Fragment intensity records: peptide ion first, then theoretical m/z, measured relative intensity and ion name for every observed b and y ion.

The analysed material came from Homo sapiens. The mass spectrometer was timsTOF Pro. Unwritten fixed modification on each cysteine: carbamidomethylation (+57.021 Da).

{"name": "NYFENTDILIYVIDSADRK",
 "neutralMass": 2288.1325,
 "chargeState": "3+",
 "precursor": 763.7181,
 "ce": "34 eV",
 "msms": [[278.114,7050,"b2"],[303.214,2949,"y2"],[418.241,8334,"y3"],[425.182,6923,"b3"],[489.278,5512,"y4"],[576.310,4231,"y5"],[691.337,6537,"y6"],[703.406,2693,"y12++"],[804.421,5898,"y7"],[811.443,7436,"y14++"],[868.465,6923,"y15++"],[903.489,2949,"y8"],[932.986,5898,"y16++"],[1006.520,9999,"y17++"],[1066.553,4487,"y9"],[1110.510,5639,"b9"],[1179.637,2693,"y10"],[1292.721,2563,"y11"],[1386.658,3076,"b11"]]}

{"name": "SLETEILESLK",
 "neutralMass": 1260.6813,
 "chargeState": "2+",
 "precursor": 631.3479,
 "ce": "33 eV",
 "msms": [[201.123,3750,"b2"],[330.166,4296,"b3"],[347.229,2812,"y3"],[476.271,9999,"y4"],[560.256,3672,"b5"],[589.356,3750,"y5"],[673.340,1640,"b6"],[702.440,4453,"y6"],[831.482,7421,"y7"],[915.467,1797,"b8"],[932.530,7968,"y8"],[1061.573,9843,"y9"],[1174.656,1640,"y10"]]}

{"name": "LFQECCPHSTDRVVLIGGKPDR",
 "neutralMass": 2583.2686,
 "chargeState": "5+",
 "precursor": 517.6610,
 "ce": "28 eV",
 "msms": [[315.172,8163,"y6++"],[371.714,6122,"y7++"],[387.199,5507,"y3"],[515.294,4897,"y4"],[572.315,7651,"y5"],[605.375,3571,"y11++"],[629.337,9999,"y6"],[713.412,8061,"y13++"],[742.421,7143,"y7"],[756.928,4184,"y14++"],[825.458,9691,"y15++"],[873.984,6835,"y16++"]]}

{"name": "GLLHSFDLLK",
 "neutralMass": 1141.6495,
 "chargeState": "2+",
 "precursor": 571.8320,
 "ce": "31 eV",
 "msms": [[260.197,9999,"y2"],[373.281,4152,"y3"],[421.256,4152,"b4"],[488.308,6308,"y4"],[508.288,9076,"b5"],[635.376,7074,"y5"],[655.356,6767,"b6"],[722.408,1384,"y6"],[770.383,8305,"b7"],[859.467,7231,"y7"],[883.467,9228,"b8"],[972.551,1538,"y8"],[996.551,3383,"b9"]]}

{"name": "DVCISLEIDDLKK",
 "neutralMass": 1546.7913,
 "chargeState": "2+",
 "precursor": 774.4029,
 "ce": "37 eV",
 "msms": [[375.133,4760,"b3"],[731.430,4760,"y6"],[860.472,9999,"y7"],[973.556,5478,"y8"],[1060.589,4284,"y9"],[1173.672,4760,"y10"],[1333.703,5239,"y11"]]}

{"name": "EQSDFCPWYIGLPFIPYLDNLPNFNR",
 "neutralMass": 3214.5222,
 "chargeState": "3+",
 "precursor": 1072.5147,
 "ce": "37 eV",
 "msms": [[550.273,3750,"y4"],[607.236,9999,"b5"],[647.326,1250,"y5"],[681.844,9860,"y11++"],[767.266,3471,"b6"],[860.446,7360,"y14++"],[874.453,1944,"y7"],[945.499,6391,"y16++"],[989.480,1250,"y8"],[1002.041,2639,"y17++"],[1083.573,3196,"y18++"],[1213.462,1528,"b9"],[1362.680,3196,"y11"],[1496.651,2778,"b12"]]}